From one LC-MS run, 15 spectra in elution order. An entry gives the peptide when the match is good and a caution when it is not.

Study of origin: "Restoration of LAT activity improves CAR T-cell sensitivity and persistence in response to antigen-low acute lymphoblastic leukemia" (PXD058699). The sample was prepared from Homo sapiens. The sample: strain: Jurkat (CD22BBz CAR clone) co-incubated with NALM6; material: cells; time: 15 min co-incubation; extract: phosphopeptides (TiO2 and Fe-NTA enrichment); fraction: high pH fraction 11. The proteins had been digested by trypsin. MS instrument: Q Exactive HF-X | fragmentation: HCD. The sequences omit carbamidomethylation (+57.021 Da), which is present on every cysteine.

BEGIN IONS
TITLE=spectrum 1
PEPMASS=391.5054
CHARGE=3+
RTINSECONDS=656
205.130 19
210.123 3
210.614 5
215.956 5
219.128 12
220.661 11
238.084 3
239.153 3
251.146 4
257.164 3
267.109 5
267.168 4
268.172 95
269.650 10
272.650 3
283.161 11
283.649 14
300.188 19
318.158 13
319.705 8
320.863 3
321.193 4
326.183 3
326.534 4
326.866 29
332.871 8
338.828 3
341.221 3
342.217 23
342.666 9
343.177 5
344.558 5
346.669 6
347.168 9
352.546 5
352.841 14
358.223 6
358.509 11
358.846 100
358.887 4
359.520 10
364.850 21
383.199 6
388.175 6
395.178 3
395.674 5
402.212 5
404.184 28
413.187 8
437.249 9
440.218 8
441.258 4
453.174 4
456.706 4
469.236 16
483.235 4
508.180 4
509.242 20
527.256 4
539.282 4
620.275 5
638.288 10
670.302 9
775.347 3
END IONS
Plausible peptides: {"HR(+6)HES(ph)GDSR(+6)": "secure, 99%"}
Elemental formula: C29[13C]12H66N19O19P; Bonds covered: 6 of 8
Ions assigned: 210.123 b3-18^2+, 210.614 b3-17^2+, 219.128 b3^2+, 251.146 y2-17, 267.109 internal HE, 268.172 y2, 283.161 b2-17, 283.649 b4^2+, 300.188 b2, 318.158 b5-98^2+, 346.669 b6-98^2+, 358.846 prec-98^3+, 383.199 y3, 388.175 y7-98^2+, 404.184 b7-98^2+, 437.249 b3, 440.218 y4, 453.174 b7^2+, 469.236 y8-98^2+, 509.242 y5-98, 638.288 y6-98, 775.347 y7-98

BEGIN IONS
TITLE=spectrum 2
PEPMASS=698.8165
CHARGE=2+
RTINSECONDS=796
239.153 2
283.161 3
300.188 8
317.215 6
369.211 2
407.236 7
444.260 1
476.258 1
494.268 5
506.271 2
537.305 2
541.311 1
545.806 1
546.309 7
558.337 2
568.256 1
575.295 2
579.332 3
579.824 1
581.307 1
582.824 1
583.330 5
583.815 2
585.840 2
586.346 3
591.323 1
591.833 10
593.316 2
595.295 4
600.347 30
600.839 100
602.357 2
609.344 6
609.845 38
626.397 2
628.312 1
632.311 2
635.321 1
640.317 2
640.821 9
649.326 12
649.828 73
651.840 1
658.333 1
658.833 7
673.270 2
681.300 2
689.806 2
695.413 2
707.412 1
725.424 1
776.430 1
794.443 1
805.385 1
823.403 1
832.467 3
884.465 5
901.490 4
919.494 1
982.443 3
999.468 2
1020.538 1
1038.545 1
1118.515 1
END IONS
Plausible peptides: {"HR(+6)S(ph)HS(ph)K(+4)SPER(+6)": "favoured, 75%", "HR(+6)S(ph)HSK(+4)S(ph)PER(+6)": "outside chance, 25%"}
Positional isomers that this scan does not fully resolve.
Ions assigned for the first candidate: 283.161 b2-17, 300.188 b2, 317.215 internal K(+4)SP, 369.211 b3-98, 407.236 y3, 476.258 y4-18, 494.268 y4, 506.271 b4-98, 581.307 y9-98^2+, 626.397 y5, 649.828 prec-98^2+, 673.270 b5-98, 689.806 prec-18^2+, 695.413 y6-98, 805.385 b6-98, 832.467 y7-98, 999.468 y8-98, 1118.515 b9-98

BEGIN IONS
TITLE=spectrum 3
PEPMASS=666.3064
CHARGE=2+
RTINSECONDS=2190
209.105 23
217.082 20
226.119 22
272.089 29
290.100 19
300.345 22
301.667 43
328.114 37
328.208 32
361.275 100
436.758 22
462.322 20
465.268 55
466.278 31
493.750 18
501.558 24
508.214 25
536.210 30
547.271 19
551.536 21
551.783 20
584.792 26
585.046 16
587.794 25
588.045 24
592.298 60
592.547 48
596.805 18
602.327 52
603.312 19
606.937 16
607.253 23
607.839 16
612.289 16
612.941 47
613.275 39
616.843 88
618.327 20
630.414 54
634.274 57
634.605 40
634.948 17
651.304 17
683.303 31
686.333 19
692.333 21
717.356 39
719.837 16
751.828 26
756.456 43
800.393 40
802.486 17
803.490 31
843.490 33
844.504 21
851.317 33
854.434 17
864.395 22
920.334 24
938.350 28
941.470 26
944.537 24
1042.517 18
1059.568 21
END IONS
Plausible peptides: {"SSDTSGS(ph)PATPLK(+4)": "secure, 99%"}
Elemental formula: C51H83[2H]4N14O25P; Bonds covered: 6 of 12
Ions assigned: 272.089 b3-18, 290.100 b3, 361.275 y3, 462.322 y4, 630.414 y6, 756.456 y8-98, 843.490 y9-98, 854.434 y8, 941.470 y9, 944.537 y10-98, 1042.517 y10, 1059.568 y11-98

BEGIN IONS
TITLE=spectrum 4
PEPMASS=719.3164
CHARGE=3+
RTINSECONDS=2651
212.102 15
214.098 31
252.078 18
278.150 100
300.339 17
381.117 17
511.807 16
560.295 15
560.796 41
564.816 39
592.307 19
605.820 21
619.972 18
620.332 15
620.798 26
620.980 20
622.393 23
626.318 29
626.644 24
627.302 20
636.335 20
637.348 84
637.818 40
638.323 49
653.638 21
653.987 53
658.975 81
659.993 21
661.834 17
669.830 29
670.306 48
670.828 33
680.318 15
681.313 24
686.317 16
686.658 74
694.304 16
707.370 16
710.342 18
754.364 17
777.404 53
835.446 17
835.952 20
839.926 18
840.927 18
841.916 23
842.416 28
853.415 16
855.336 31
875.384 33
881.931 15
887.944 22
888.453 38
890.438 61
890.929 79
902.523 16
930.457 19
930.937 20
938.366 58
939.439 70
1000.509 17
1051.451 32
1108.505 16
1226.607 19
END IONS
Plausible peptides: {"T(ph)PPNCAAEDIK(+4)AS(ph)PSSTNK(+4)": "probable, 90%"}
Elemental formula: C81H128[2H]8N24O38P2S; Bonds covered: 5 of 18
Ions assigned: 278.150 b3-98, 511.807 y10-98^2+, 560.796 y10^2+, 637.348 y6, 658.975 y18^3+, 686.658 prec-98^3+, 694.304 b7-98, 777.404 y8-98, 841.916 y16-98^2+, 842.416 y16-98^2+ 13C, 875.384 y8, 890.438 y17-98^2+, 938.366 b9-98, 939.439 y17^2+, 1051.451 b10-98

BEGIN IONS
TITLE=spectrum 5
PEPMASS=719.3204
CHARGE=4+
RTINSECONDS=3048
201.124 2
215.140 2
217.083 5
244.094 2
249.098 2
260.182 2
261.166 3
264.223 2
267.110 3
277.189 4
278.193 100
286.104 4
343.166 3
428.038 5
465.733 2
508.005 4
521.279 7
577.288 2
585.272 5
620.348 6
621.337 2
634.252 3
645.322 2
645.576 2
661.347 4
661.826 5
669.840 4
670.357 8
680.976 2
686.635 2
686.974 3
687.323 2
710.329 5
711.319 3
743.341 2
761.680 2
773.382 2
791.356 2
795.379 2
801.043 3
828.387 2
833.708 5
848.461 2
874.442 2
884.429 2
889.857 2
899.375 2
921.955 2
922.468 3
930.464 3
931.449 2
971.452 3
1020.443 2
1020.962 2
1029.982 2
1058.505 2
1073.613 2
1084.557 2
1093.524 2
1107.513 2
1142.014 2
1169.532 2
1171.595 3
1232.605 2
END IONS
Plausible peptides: {"SESGTDLR(+6)EHS(ph)PSES(ph)EK(+4)EVVGADPR(+6)": "outside chance, 20%", "SES(ph)GTDLR(+6)EHS(ph)PSESEK(+4)EVVGADPR(+6)": "outside chance, 20%", "SESGTDLR(+6)EHS(ph)PS(ph)ESEK(+4)EVVGADPR(+6)": "outside chance, 15%", "SES(ph)GTDLR(+6)EHSPSES(ph)EK(+4)EVVGADPR(+6)": "outside chance, 10%"}
Positional isomers that this scan does not fully resolve.
Ions assigned for the first candidate: 217.083 b2, 244.094 internal GAD, 249.098 internal EH-18, 260.182 y2-18, 261.166 y2-17, 267.110 internal EH, 278.193 y2, 286.104 b3-18, 521.279 y5, 620.348 y6, 795.379 y14^2+, 848.461 y8

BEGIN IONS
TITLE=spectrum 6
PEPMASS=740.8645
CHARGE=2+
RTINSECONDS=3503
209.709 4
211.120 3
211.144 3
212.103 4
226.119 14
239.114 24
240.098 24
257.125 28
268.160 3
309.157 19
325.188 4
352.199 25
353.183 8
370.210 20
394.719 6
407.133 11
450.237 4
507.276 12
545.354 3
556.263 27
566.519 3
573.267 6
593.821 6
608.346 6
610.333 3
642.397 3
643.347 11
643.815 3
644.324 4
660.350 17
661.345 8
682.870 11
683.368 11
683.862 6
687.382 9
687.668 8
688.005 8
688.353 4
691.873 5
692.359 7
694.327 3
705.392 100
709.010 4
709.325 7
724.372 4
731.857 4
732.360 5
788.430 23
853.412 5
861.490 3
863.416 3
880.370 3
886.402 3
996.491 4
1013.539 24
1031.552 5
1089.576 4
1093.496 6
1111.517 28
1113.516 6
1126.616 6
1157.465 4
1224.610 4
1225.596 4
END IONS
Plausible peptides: {"QQLPQT(ph)PPSCLK(+4)": "probable, 90%"}
Elemental formula: C60H98[2H]4N17O22PS; Bonds covered: 5 of 11
Ions assigned: 211.144 internal LP, 226.119 internal PQ, 239.114 b2-18, 240.098 b2-17, 257.125 b2, 352.199 b3-18, 353.183 b3-17, 370.210 b3, 394.719 y7-98^2+, 407.133 internal PQT(ph), 450.237 b4-17, 507.276 y9-98^2+, 556.263 y9^2+, 608.346 y5, 687.382 y6-18, 691.873 prec-98^2+, 705.392 y6, 731.857 prec-18^2+, 732.360 prec-17^2+, 788.430 y7-98, 886.402 y7, 1013.539 y9-98, 1093.496 y9-18, 1111.517 y9, 1126.616 y10-98, 1224.610 y10

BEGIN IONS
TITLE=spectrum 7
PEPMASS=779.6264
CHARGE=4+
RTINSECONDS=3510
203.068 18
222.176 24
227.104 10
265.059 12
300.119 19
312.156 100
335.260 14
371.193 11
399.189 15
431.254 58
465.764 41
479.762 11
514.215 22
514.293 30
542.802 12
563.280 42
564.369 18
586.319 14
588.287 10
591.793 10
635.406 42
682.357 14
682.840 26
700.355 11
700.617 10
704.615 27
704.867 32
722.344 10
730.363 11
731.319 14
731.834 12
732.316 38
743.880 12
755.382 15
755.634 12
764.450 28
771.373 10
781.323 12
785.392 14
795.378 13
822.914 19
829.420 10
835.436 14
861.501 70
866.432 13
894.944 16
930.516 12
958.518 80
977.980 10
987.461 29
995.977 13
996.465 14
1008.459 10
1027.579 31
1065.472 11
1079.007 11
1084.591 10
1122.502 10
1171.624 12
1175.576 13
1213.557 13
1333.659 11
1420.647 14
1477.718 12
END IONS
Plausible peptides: {"SDPVDPDK(+4)EPEK(+4)EDVSASGPS(ph)PEATQLAK(+4)": "secure, 99%"}
Elemental formula: C127H192[2H]12N33O55P; Bonds covered: 15 of 28
Ions assigned: 203.068 b2, 222.176 y2, 227.104 internal EP, 265.059 internal PS(ph), 300.119 b3, 312.156 internal DPV, 335.260 y3, 371.193 a4, 399.189 b4, 431.254 y8^2+, 465.764 y9-98^2+, 514.215 b5, 514.293 y10-98^2+, 542.802 y11-98^2+, 563.280 y10^2+, 564.369 y5, 586.319 y12-98^2+, 591.793 y11^2+, 635.406 y6, 764.450 y7, 795.378 b14^2+, 861.501 y8, 930.516 y9-98, 987.461 b9, 995.977 b19^2+, 1027.579 y10-98, 1079.007 b21-98^2+, 1084.591 y11-98, 1171.624 y12-98, 1213.557 b11

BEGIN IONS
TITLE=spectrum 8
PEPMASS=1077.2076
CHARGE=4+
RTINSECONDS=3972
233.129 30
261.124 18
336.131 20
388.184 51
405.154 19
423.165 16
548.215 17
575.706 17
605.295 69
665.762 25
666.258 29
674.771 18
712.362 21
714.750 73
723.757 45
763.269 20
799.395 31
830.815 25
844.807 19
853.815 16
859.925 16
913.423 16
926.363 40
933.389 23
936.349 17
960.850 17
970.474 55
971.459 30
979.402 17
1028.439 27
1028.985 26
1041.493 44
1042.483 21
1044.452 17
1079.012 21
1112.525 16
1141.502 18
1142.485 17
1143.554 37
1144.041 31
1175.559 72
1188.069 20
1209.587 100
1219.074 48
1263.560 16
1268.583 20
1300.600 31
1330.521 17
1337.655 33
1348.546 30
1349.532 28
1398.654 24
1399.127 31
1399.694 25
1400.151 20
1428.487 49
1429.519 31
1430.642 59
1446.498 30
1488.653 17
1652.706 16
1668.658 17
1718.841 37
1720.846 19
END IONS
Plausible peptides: {"ESHS(ph)PYYHSYDPYYSPSYM(ox)HPGQVGAPAAGNSGSTQGMK(+4)": "uncertain, 55%", "ES(ph)HSPYYHSYDPYYSPSYM(ox)HPGQVGAPAAGNSGSTQGMK(+4)": "outside chance, 20%", "ESHSPYYHS(ph)YDPYYSPSYM(ox)HPGQVGAPAAGNSGSTQGMK(+4)": "outside chance, 5%"}
Positional isomers that this scan does not fully resolve.
Ions assigned for the first candidate: 233.129 internal PY-28, 261.124 internal PY, 336.131 b3-18, 423.165 b4-98, 575.706 b9-18^2+, 605.295 y13^2+, 674.771 b11-98^2+, 712.362 y7, 714.750 b11-18^2+, 723.757 b11^2+, 763.269 b12-18^2+, 799.395 y8, 844.807 b13-18^2+, 853.815 b13^2+, 859.925 y19^2+, 913.423 y9, 970.474 y10, 1041.493 y11, 1112.525 y12, 1143.554 y24-64^2+, 1175.559 y24^2+, 1209.587 y13, 1219.074 y25^2+, 1300.600 y26^2+, 1337.655 y15, 1348.546 b11-98, 1398.654 y28-64^2+, 1428.487 b11-18, 1430.642 y28^2+, 1446.498 b11, 1668.658 b29^2+, 1718.841 y19

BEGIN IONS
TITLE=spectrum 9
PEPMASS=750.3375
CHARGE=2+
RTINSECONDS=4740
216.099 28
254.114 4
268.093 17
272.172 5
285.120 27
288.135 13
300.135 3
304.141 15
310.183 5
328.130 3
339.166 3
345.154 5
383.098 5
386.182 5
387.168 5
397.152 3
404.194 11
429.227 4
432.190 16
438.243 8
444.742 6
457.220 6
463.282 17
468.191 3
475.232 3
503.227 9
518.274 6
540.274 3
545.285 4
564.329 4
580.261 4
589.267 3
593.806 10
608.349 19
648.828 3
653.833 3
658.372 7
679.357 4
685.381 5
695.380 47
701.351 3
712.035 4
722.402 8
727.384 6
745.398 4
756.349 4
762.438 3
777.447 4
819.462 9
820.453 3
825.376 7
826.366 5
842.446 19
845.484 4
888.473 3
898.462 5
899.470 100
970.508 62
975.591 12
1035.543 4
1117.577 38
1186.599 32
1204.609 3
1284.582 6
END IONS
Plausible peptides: {"SQS(ph)FAGFSGLQER(+6)": "secure, 98%"}
Elemental formula: C55[13C]6H93N18O24P; Bonds covered: 9 of 12
Ions assigned: 216.099 b2, 285.120 b3-98, 310.183 y2, 383.098 b3, 432.190 b4-98, 438.243 y3, 503.227 b5-98, 593.806 y11-98^2+, 608.349 y5, 695.380 y6, 701.351 prec-98^2+, 842.446 y7, 899.470 y8, 970.508 y9, 1117.577 y10, 1186.599 y11-98, 1284.582 y11

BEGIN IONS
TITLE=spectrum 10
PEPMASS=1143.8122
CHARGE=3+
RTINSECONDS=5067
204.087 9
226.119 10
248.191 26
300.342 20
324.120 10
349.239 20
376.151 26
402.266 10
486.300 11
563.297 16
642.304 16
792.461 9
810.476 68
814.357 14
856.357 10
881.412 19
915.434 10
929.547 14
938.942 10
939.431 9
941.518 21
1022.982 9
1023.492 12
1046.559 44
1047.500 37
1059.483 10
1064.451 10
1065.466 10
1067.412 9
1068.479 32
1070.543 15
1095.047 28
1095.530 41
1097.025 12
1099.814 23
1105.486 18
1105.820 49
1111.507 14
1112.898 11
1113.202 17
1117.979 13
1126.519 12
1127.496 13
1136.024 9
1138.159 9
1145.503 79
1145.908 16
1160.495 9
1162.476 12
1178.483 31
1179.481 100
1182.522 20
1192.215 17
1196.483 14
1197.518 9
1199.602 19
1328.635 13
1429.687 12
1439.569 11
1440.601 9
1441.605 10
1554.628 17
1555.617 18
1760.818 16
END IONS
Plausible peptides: {"QPDAK(+4)DGDSYDPYDFS(ph)DTEEEMPQVHTPK(+4)": "probable, 85%"}
Elemental formula: C143H198[2H]8N35O59PS; Bonds covered: 12 of 28
Ions assigned: 226.119 b2, 248.191 y2, 324.120 b3-17, 349.239 y3, 376.151 internal YDP, 486.300 y4, 563.297 internal PQVHT, 642.304 b6-17, 792.461 y7-18, 810.476 y7, 814.357 b8-17, 856.357 y14^2+, 941.518 y8, 1064.451 b10-17, 1068.479 y18-98^2+, 1070.543 y9, 1138.159 prec-17^3+, 1178.483 b11-18, 1179.481 b11-17, 1196.483 b11, 1199.602 y10, 1328.635 y11, 1429.687 y12, 1439.569 b13-17, 1554.628 b14-17, 1760.818 y15-98

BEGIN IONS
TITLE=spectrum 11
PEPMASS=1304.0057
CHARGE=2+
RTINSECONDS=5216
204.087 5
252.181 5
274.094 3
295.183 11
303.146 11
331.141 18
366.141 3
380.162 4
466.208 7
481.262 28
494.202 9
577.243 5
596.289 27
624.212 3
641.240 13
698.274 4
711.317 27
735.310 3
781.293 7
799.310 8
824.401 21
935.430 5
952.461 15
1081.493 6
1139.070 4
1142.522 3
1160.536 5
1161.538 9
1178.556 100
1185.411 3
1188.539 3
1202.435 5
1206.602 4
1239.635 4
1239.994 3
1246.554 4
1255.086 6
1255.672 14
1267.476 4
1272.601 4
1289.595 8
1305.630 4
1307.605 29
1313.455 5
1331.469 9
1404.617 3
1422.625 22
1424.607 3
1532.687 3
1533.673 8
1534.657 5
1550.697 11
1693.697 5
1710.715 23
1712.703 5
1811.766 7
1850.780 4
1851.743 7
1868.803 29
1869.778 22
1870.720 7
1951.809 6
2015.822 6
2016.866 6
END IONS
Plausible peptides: {"NS(ph)FYM(ox)GTCQDEPEQLDDWNR(+6)": "secure, 99%"}
Elemental formula: C99[13C]6H150N29O43PS2; Bonds covered: 13 of 19
Ions assigned: 295.183 y2, 331.141 b3-98, 481.262 y3, 494.202 b4-98, 596.289 y4, 641.240 b5-98, 711.317 y5, 799.310 b7-98, 824.401 y6, 935.430 y7-17, 952.461 y7, 1160.536 y9-18, 1161.538 y9-17, 1178.556 y9, 1202.435 b10-98, 1289.595 y10-18, 1307.605 y10, 1331.469 b11-98, 1404.617 y11-18, 1422.625 y11, 1532.687 y12-18, 1550.697 y12, 1693.697 y13-17, 1710.715 y13, 1811.766 y14, 1850.780 y15-18, 2015.822 y16

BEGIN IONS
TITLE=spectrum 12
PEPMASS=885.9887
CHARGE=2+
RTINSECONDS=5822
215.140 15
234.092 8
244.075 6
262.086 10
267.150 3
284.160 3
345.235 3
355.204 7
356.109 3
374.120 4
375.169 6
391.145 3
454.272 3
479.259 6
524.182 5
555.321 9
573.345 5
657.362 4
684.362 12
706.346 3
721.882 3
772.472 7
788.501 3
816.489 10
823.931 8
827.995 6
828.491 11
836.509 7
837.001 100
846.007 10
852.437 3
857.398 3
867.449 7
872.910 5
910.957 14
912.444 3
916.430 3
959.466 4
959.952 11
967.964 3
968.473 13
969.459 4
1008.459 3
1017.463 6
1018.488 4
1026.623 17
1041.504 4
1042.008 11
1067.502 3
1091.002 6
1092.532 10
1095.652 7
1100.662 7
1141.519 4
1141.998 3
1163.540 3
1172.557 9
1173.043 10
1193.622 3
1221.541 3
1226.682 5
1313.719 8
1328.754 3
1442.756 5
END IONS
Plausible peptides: {"R(+6)LS(ph)LDIQSPPNIGLR(+6)": "outside chance, 30%"}
Ions assigned: 345.235 b3-98, 479.259 internal PPNIG, 573.345 b5-98, 772.472 y7, 837.001 prec-98^2+, 1100.662 y10, 1193.622 b10, 1328.754 y12

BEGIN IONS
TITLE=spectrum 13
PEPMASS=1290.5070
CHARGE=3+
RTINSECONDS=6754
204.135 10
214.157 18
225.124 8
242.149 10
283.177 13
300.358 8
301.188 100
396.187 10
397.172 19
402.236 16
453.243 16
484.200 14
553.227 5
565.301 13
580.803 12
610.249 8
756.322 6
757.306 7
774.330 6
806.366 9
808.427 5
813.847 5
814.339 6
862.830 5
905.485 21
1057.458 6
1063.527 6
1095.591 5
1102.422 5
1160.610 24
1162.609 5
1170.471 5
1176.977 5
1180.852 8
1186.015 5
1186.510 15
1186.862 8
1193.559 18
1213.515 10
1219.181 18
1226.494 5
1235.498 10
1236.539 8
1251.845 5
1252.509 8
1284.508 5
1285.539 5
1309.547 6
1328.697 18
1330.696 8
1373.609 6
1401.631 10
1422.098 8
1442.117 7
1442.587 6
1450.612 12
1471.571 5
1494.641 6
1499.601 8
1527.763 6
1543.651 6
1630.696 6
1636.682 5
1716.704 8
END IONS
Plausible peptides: {"QLGDSSGEGPEFVEEEEEVALRS(ph)DS(ph)EGS(ph)DYTPGK": "favoured, 80%"}
Ions assigned: 204.135 y2, 214.157 a2, 225.124 b2-17, 242.149 b2, 283.177 y3-18, 301.188 y3, 396.187 b4-18, 397.172 b4-17, 402.236 y4, 484.200 b5-17, 565.301 y5, 756.322 b8-18, 757.306 b8-17, 774.330 b8, 806.366 y8-98, 862.830 y15-98^2+, 1057.458 b11, 1102.422 y10-98, 1170.471 y20-98^2+, 1186.510 b12-18, 1284.508 prec-18^3+, 1471.571 y24^2+, 1499.601 y26-98^2+, 1543.651 b15-18

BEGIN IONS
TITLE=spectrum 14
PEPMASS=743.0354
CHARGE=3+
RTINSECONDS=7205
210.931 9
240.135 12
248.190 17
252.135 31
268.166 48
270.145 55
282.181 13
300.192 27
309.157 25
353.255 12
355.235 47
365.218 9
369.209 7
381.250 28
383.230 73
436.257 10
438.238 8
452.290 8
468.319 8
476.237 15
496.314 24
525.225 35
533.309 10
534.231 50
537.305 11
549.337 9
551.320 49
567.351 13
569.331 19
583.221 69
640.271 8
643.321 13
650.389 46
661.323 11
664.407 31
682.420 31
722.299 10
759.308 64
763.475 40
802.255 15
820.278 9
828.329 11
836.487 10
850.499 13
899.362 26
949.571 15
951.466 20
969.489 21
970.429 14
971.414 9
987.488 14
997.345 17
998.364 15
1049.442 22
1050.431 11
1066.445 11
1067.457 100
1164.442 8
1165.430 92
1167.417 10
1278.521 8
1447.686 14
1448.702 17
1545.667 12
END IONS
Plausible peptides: {"SVLPTAIPAVLPAAS(ph)PCSS(ph)PK(+4)": "favoured, 75%", "SVLPTAIPAVLPAAS(ph)PCS(ph)SPK(+4)": "outside chance, 20%"}
Positional isomers that this scan does not fully resolve.
Ions assigned for the first candidate: 240.135 internal PAA, 248.190 y2, 252.135 internal PTA-18, 268.166 internal PAV, 270.145 internal PTA, 282.181 b3-18, 300.192 b3, 381.250 internal IPAV, 383.230 internal LPTA, 534.231 y10-98^2+, 549.337 internal PAVLPA, 551.320 b6-18, 569.331 b6, 583.221 y10^2+, 661.323 y6-98, 664.407 b7-18, 682.420 b7, 759.308 y6, 828.329 y7-98, 850.499 b9, 899.362 y8-98, 949.571 b10, 997.345 y8, 1067.457 y10-98, 1165.430 y10, 1278.521 y11, 1447.686 y14-98, 1448.702 y14-98 13C, 1545.667 y14

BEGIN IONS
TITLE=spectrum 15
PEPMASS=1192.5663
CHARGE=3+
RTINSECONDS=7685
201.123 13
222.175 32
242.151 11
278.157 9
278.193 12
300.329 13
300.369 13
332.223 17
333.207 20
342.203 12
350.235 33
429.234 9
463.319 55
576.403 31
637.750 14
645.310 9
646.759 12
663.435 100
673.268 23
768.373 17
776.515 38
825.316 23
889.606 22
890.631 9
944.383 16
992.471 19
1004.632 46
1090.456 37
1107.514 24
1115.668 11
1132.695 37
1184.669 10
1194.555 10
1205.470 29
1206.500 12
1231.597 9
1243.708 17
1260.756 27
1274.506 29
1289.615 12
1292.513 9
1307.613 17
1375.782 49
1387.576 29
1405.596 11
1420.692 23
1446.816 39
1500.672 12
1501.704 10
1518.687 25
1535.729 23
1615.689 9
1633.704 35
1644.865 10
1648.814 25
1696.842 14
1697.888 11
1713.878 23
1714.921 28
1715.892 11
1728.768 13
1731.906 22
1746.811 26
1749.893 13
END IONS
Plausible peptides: {"DR(+6)LS(ph)DSTTGADSLLDISS(ph)EADQQDLLSLLQAK(+4)": "uncertain, 55%", "DR(+6)LS(ph)DSTTGADSLLDIS(ph)SEADQQDLLSLLQAK(+4)": "outside chance, 20%", "DR(+6)LSDS(ph)TTGADSLLDISS(ph)EADQQDLLSLLQAK(+4)": "outside chance, 10%"}
Positional isomers that this scan does not fully resolve.
Ions assigned for the first candidate: 201.123 internal SL, 222.175 y2, 242.151 internal LQ, 278.157 b2, 332.223 y6^2+, 333.207 y3-17, 342.203 internal LLD, 350.235 y3, 429.234 internal DSLL, 463.319 y4, 576.403 y5, 637.750 b12-18^2+, 646.759 b12^2+, 663.435 y6, 673.268 b5, 768.373 b15-98^2+, 776.515 y7, 889.606 y8, 944.383 b8-18, 992.471 b10-98, 1004.632 y9, 1090.456 b10, 1107.514 b11-98, 1115.668 y10-17, 1132.695 y10, 1205.470 b11, 1243.708 y11-17, 1260.756 y11, 1274.506 b12-18, 1292.513 b12, 1307.613 b13-98, 1375.782 y12, 1387.576 b13-18, 1405.596 b13, 1420.692 b14-98, 1446.816 y13, 1500.672 b14-18, 1518.687 b14, 1535.729 b15-98, 1615.689 b15-18, 1633.704 b15, 1644.865 y15-98, 1648.814 b16-98, 1728.768 b16-18, 1731.906 y16-98, 1746.811 b16